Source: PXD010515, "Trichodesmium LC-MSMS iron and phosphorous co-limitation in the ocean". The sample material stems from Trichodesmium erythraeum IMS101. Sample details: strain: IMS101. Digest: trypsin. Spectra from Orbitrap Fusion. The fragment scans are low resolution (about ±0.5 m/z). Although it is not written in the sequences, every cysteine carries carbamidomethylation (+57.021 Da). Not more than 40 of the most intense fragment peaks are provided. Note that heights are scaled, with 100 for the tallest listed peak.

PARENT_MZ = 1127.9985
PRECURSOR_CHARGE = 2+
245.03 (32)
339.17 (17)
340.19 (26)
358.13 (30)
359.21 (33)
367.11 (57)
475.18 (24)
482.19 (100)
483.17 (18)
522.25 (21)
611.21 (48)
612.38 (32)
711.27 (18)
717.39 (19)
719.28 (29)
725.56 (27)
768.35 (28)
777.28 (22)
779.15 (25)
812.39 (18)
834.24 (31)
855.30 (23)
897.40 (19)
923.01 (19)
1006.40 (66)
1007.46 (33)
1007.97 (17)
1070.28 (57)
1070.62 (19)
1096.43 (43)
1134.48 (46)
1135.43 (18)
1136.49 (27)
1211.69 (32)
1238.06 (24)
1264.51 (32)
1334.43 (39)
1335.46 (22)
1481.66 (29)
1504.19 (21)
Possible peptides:
1. [Gln->pyro-Glu]-QAALDEVFAEKGDDM[Oxidation]NYPSR, probability 0.90
Modifications: cyclisation to pyroglutamate on the N-terminus and oxidation on M15 | Theoretical neutral mass: 2253.9848 Da | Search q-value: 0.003 | Protein: 6-phosphogluconolactonase (pgl, Q118T7) | Precursor neutral mass: 2253.982 Da
Explained peaks: 359.21 = y3 | 522.25 = y4 | 1070.28 = y9 | 367.11 = b4 | 482.19 = b5 | 611.21 = b6 | 245.03 = y2-NH3 | 339.17 = a4 | 483.17 = b5 isotope